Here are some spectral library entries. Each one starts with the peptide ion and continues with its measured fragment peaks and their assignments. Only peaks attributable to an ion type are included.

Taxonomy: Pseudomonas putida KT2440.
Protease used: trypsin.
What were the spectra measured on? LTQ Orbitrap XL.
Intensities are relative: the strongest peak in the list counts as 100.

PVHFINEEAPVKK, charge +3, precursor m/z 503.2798
110.071	48	imm H
120.081	22	imm F
129.102	100	y1-H2O
130.086	5	y1-NH3
147.112	20	y1
169.133	48	a2
197.127	15	b2
236.167	27	y4²⁺
275.206	35	y2
285.134	10	int(HF)
325.223	17	int(PVK)
334.186	31	b3
354.695	10	b6²⁺
419.213	10	b7²⁺
471.328	86	y4
481.255	41	b4
542.364	44	y5
594.339	5	b5
656.352	5	y11²⁺
671.410	16	y6
708.378	10	b6
837.420	16	b7
914.485	9	y8
Chance of being right: 99%